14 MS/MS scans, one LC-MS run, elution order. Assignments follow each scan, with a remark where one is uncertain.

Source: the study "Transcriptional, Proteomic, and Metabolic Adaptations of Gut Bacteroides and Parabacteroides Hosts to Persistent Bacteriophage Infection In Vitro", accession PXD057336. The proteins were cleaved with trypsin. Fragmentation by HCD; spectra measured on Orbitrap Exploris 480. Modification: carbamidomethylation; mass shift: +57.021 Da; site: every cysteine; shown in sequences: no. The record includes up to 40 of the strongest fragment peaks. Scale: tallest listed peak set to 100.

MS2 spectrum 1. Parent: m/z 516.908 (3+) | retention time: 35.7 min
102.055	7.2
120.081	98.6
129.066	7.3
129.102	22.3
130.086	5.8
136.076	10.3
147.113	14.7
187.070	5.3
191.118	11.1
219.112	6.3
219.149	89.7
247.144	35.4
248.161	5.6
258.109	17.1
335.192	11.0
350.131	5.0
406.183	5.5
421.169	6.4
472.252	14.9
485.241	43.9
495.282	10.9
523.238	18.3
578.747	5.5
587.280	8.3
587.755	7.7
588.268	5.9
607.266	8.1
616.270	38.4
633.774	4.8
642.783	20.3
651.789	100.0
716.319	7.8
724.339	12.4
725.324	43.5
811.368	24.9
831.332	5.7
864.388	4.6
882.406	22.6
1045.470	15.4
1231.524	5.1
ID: VFAGEYASHDHSTK
Estimated probability: 99%
Ions assigned:
651.789	y12++
120.081	imm F
219.149	a2
725.324	y13++
616.270	y11++
247.144	b2
811.368	y7
882.406	y8
129.102	y1-H2O
642.783	y12-H2O++
523.238	y9++
258.109	internal-AGE
1045.470	y9
472.252	y4
147.113	y1
724.339	y6
191.118	internal-FA-CO
335.192	y3
136.076	imm Y
587.280	y5
607.266	y11-H2O++
716.319	y13-H2O++
587.755	y10++
129.066	internal-AG
102.055	imm E
421.169	internal-AGEY
219.112	internal-FA
130.086	y1-NH3
248.161	y2
187.070	internal-GE
1231.524	y11
864.388	y8-H2O

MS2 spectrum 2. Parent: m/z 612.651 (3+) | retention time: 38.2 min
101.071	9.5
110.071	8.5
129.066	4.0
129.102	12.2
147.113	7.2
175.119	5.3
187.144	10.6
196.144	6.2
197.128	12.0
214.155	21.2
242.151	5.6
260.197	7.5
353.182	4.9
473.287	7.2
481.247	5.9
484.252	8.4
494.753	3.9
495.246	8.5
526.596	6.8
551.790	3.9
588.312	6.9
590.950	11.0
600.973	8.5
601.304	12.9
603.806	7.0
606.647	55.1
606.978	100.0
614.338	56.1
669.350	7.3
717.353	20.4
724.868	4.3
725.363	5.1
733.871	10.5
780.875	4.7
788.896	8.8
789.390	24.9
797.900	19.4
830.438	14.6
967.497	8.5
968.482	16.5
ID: QIQENKQHLEDINAR
Estimated probability: 99%
Ions assigned:
606.978	p-NH3+++
606.647	p-H2O+++
789.390	y13-NH3++
214.155	a2
717.353	y6
797.900	y13++
830.438	y7
733.871	y12++
101.071	a1
788.896	y13-H2O++
967.497	y8
495.246	b8-NH3++
110.071	imm H
484.252	y8++
669.350	y11++
473.287	y4
588.312	y5
242.151	b2
175.119	y1
725.363	y12-NH3++
353.182	b3-NH3
724.868	y12-H2O++
551.790	b9-NH3++
494.753	b8-H2O++

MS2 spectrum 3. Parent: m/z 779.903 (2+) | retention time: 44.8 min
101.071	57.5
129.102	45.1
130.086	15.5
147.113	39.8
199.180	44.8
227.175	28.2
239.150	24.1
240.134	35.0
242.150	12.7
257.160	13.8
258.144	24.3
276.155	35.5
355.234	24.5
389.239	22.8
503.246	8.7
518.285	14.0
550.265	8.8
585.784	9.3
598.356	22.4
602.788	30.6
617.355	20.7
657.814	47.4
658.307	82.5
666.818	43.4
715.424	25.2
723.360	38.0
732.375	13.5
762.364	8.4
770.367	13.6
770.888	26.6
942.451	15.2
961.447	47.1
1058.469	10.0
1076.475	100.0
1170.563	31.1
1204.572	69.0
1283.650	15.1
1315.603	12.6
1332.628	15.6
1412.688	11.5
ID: LLQKDGGDDVEIEK
Estimated probability: 99%
Ions assigned:
1076.475	y10
658.307	y12-NH3++
1204.572	y11
101.071	imm Q
657.814	y12-H2O++
961.447	y9
129.102	y1-H2O
199.180	a2
666.818	y12++
147.113	y1
723.360	y13++
276.155	y2
1170.563	b11
602.788	y11++
227.175	b2
355.234	b3
258.144	y2-H2O
389.239	y3
598.356	b5
617.355	y5
1332.628	y12
130.086	y1-NH3
942.451	b9
1283.650	b12
518.285	y4
257.160	internal-QK
732.375	y6
242.150	internal-LQ
1315.603	y12-NH3
1412.688	b13
1058.469	y10-H2O
585.784	b11++

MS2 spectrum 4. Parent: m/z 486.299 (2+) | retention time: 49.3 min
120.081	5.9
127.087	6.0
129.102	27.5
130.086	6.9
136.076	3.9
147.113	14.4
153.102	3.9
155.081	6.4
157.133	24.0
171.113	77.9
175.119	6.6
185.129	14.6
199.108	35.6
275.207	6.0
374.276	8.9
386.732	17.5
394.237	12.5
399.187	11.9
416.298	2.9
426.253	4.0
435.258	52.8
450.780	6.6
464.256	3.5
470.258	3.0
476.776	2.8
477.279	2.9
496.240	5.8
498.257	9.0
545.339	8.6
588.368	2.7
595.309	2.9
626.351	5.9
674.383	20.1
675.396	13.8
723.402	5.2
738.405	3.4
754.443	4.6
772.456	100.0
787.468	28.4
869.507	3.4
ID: ALLEELKR
Estimated probability: 99%
Ions assigned:
787.468	y6
157.133	a2
674.383	y5
185.129	b2
394.237	y6++
545.339	y4
450.780	y7++
175.119	y1
416.298	y3

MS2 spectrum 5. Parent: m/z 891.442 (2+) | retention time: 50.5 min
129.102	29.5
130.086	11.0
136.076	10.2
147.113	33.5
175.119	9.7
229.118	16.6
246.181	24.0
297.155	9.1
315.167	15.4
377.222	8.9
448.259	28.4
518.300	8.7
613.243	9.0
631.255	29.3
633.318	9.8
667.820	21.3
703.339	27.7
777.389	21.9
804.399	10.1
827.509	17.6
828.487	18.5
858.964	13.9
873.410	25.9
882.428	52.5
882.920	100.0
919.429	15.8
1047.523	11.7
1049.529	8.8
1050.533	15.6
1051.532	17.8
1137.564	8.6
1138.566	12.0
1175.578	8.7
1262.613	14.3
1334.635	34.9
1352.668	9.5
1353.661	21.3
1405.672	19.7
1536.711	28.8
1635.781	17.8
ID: VEYASGTRQNLDAMVK
Estimated probability: 90%
Ions assigned:
1334.635	b12
147.113	y1
129.102	y1-H2O
1536.711	b14
448.259	y4
703.339	b13++
246.181	y2
777.389	y14++
667.820	b12++
1405.672	b13
1635.781	b15
229.118	b2
130.086	y1-NH3
136.076	imm Y
377.222	y3

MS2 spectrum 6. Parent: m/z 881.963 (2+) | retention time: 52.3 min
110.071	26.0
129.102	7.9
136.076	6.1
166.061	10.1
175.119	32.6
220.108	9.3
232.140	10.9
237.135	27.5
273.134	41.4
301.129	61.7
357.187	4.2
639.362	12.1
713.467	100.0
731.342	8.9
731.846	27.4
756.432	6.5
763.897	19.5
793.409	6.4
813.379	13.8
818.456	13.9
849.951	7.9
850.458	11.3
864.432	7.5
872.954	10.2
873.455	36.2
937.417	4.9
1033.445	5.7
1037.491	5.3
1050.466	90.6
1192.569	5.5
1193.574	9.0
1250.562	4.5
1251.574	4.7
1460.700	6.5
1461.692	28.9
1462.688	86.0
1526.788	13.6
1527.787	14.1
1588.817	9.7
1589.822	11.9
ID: RAENGMIYDPVTIKR
Estimated probability: 90%
Ions assigned:
713.467	y6
1050.466	b9
873.455	p-NH3++
175.119	y1
1589.822	b14 isotope
872.954	p-H2O++
1588.817	b14
136.076	imm Y
1033.445	b9-NH3
357.187	b3

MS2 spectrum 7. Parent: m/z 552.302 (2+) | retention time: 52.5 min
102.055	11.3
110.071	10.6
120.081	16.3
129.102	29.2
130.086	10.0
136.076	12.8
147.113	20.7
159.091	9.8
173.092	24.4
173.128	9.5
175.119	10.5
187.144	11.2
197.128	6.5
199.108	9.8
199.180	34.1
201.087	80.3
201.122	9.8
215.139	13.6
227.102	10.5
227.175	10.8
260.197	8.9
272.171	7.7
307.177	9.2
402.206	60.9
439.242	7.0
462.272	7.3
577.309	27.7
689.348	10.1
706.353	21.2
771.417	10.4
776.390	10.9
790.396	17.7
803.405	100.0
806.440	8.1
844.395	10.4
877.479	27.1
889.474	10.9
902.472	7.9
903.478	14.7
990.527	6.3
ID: VTITDVAAEGK
Estimated probability: 90%
Ions assigned:
129.102	y1-H2O
147.113	y1
790.396	y8
903.478	y9
102.055	imm E
771.417	b8
689.348	y7
130.086	y1-NH3
201.122	b2
173.128	a2
Probable co-eluting peptide: AEVPEGTFPR, 2+, precursor 551.78. Ions: y1 175.119, b2 201.087, y2 272.171, y5 577.309, y6 706.353, y7 803.405, y8 902.472

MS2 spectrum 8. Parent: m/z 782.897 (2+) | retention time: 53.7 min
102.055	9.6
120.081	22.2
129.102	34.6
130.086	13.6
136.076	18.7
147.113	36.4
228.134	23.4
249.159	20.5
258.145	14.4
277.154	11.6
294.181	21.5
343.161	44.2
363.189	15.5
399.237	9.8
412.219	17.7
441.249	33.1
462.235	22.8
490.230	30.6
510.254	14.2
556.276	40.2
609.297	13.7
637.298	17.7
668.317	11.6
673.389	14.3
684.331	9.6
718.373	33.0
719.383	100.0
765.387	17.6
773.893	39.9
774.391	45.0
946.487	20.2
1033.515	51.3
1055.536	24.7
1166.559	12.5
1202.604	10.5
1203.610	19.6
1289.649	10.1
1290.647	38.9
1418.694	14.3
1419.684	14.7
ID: EIRPLETSEFSEK
Estimated probability: 99%
Ions assigned:
774.391	p-NH3++
773.893	p-H2O++
147.113	y1
129.102	y1-H2O
718.373	y12++
1055.536	b9
120.081	imm F
363.189	y3
258.145	y2-H2O
1418.694	b12
510.254	y4
130.086	y1-NH3
1166.559	y10
1202.604	b10
1289.649	b11
399.237	b3
102.055	a1

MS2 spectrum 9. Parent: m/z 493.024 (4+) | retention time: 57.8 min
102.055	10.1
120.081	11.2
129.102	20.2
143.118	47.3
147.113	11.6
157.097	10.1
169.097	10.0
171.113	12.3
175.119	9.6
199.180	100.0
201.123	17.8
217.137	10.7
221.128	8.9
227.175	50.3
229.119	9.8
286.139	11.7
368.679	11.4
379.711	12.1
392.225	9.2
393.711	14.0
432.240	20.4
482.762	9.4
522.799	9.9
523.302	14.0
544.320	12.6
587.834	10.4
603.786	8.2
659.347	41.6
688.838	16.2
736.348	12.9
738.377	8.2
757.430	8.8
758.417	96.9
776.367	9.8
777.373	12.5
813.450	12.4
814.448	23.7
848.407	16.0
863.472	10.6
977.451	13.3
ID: LLPAVGDEPLTPGKDYKR
Estimated probability: 90%
Ions assigned:
199.180	a2
227.175	b2
432.240	y7++
863.472	y7
587.834	y10++
102.055	imm E
175.119	y1
482.762	y8++
392.225	y10+++
738.377	y13++

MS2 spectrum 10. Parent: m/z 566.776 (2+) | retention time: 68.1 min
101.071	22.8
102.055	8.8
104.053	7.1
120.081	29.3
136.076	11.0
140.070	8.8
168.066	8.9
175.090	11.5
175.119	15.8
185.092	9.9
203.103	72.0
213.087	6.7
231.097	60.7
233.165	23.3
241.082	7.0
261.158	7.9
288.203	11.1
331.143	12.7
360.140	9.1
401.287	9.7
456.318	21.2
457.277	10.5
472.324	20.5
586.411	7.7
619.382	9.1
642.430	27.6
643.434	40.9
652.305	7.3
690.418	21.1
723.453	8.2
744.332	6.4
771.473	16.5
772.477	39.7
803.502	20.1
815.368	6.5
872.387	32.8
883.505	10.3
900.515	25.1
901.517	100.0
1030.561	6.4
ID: FLGYEFSNR
Estimated probability: 99%
Ions assigned:
872.387	y7
120.081	imm F
233.165	a2
175.119	y1
136.076	imm Y
102.055	imm E
261.158	b2
652.305	y5
815.368	y6
Probable co-eluting peptide: TEEEGLALIR, 2+, precursor 565.81. Ions: b2 231.097, y2 288.203, b3 360.140, y3 401.287, y4 472.324, y6 642.430, y7 771.473, y8 900.515

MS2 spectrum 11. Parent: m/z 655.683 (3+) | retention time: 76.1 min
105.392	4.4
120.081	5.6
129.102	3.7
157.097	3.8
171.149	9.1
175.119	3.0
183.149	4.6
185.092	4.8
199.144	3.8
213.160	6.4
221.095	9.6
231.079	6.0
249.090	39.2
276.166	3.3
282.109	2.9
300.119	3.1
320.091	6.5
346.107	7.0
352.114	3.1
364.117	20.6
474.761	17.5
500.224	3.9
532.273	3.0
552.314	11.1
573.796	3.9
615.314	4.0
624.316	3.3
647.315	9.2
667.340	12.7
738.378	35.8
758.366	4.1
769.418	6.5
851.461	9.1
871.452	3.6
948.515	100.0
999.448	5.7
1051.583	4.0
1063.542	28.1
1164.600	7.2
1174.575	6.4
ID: VVDNPEFINGITEVYKK
Estimated probability: 60%
Ions assigned:
171.149	a2
769.418	y13++
120.081	imm F
1051.583	y9
199.144	b2
129.102	y1-H2O
Probable co-eluting peptide: M(ox)TDPIADYLTR, 2+, precursor 656.32. Ions: y1 175.119, b2 249.090, y2 276.166, b3 364.117, y4 552.314, y5 667.340, y6 738.378, y7 851.461, y8 948.515, y9 1063.542

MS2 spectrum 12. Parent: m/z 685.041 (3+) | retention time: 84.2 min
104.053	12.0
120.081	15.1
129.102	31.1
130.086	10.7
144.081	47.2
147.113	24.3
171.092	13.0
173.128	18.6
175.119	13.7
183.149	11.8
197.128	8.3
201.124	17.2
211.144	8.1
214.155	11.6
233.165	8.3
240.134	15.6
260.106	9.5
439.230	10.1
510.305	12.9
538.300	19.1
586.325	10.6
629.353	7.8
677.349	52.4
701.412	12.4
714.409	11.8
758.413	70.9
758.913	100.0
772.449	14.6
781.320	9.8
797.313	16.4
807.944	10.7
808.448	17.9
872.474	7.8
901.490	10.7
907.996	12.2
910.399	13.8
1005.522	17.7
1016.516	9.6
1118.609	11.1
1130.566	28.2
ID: (pyro)-QKAQVPGFRPGMVPMSLVK
Estimated probability: 60%
Ions assigned:
758.913	y14++ isotope
758.413	y14++
129.102	y1-H2O
147.113	y1
538.300	b5
808.448	y15++ isotope
240.134	b2
120.081	imm F
510.305	a5
104.053	imm M
807.944	y15++
130.086	y1-NH3
439.230	b4

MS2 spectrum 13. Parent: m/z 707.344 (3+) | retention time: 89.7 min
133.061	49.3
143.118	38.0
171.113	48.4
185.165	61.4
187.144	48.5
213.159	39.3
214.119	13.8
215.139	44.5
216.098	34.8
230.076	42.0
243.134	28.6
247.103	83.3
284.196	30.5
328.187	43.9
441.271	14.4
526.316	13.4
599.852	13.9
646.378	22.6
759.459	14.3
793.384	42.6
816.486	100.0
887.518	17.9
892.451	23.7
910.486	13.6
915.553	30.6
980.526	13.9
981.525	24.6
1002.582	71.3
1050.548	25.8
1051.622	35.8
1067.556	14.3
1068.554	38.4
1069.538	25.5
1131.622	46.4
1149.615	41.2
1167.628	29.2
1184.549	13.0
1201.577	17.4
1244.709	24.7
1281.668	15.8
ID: TIVASPQDTDEAVNDFLER
Estimated probability: 60%
Ions assigned:
187.144	a2
215.139	b2
793.384	y6
892.451	y7
Probable co-eluting peptide: AVLESVGITDVLAK, 2+, precursor 707.91. Ions: b2 171.113, b3 284.196, y6 646.378, y7 759.459, y8 816.486, y9 915.553, y10 1002.582, y11 1131.622, y12 1244.709

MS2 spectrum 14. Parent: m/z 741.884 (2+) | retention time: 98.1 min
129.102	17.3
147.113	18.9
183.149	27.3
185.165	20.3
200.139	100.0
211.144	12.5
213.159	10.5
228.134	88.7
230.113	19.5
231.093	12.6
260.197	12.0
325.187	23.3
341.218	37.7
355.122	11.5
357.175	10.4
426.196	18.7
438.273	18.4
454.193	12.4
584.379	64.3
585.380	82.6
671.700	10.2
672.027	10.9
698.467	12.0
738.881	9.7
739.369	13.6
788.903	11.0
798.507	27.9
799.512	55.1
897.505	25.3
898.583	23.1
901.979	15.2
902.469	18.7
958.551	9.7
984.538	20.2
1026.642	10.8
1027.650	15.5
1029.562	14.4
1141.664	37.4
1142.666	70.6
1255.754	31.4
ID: (pyro)-QGEGVAATIVDLGNR
Estimated probability: 60%
Ions assigned:
426.196	a5
1029.562	y10
454.193	b5
355.122	b4
958.551	y9
Probable co-eluting peptide: NLIDQVTIPAGVLK, 2+, precursor 740.94. Ions: y1 147.113, b2 228.134, y2 260.197, b3 341.218, y6 584.379, y8 798.507, b8 897.505